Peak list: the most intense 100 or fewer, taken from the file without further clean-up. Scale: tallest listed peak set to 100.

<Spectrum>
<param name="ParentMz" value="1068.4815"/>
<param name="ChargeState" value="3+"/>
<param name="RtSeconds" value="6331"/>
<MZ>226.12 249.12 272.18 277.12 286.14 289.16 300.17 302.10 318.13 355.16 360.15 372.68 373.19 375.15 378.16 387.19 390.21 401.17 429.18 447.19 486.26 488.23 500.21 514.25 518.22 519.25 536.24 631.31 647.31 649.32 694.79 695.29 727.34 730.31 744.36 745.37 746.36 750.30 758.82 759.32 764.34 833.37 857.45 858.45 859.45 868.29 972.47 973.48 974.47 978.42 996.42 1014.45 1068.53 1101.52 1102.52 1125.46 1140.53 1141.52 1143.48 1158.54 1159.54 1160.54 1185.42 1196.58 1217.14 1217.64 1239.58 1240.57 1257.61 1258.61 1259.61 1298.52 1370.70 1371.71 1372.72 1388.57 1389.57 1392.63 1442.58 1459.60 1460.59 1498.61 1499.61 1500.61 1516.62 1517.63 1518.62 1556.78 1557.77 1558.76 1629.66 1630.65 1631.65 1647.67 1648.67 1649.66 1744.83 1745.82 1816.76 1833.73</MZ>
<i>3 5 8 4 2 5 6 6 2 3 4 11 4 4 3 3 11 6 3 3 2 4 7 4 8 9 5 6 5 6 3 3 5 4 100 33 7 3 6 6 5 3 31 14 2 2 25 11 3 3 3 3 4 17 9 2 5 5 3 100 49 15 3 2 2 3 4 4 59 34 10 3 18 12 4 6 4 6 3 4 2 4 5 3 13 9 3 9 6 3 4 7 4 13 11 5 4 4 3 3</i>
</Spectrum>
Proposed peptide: EFTSALDSYENMAGMWIVGEDLPQETNR, 99%
Modified residues: none; Precursor error: +0.1 ppm; Explained intensity: 87%; Cleavages seen: 22 of 27; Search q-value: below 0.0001; Protein match: Glucose-methanol-choline oxidoreductase (Pden_4710, A1BB77); Protein positions: 372-399; Neutral mass: 3202.423 Da; Order not fixed by the main ion series: E1-F2, S4-A5, S8-Y9, N11-M12, N27-R28
Annotation: internal-PQ (226.12), a2 (249.12), internal-WI-CO (272.18), b2 (277.12), internal-VGE (286.14), y2 (289.16), internal-WI (300.17), internal-GED (302.10), internal-MW (318.13), internal-PQE (355.16), b3-H2O (360.15), y6²⁺ (372.68), y6²⁺ iso1 (373.19), internal-GMW (375.15), b3 (378.16), internal-SALD (387.19), y3 (390.21), internal-VGED (401.17), b4-H2O (447.19), internal-GMWI (488.23), b5-H2O (518.22), y4 (519.25), b5 (536.24), b6-H2O (631.31), y5 (647.31), b6 (649.32), y6-NH3 (727.34), y6 (744.36), y6 iso1 (745.37), y6 iso2 (746.36), b7 (764.34), b8-H2O (833.37), y7 (857.45), y7 iso1 (858.45), y7 iso2 (859.45), y8 (972.47), y8 iso1 (973.48), b9-H2O (996.42), b9 (1014.45), y9 (1101.52), y9 iso1 (1102.52), b10-H2O (1125.46), y10-H2O (1140.53), y10-NH3 (1141.52), b10 (1143.48), y10 (1158.54), y10 iso1 (1159.54), y10 iso2 (1160.54), y11-NH3 (1240.57), y11 (1257.61), y11 iso1 (1258.61), y11 iso2 (1259.61), b12 (1388.57), b12 iso1 (1389.57), b13-NH3 (1442.58), b13 (1459.60), b14-H2O (1498.61), b14-H2O iso1 (1499.61), b14-H2O iso2 (1500.61), b14 (1516.62), b14 iso1 (1517.63), b14 iso2 (1518.62), y13 (1556.78), y13 iso1 (1557.77), b15-H2O (1629.66), b15-NH3 (1630.65), b15-NH3 iso1 (1631.65), b15 (1647.67), b15 iso1 (1648.67), b15 iso2 (1649.66), y15 (1744.83), y15 iso1 (1745.82), b16 (1833.73)

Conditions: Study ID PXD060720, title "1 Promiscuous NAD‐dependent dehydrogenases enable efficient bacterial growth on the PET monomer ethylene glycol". Organism: Paracoccus denitrificans SD1. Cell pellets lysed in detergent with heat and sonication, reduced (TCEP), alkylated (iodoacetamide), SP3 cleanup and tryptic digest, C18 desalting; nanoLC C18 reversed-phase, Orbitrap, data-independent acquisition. Experimental condition: material: cells. Digestion: trypsin. MS/MS on Orbitrap Exploris 480, fragmentation by HCD.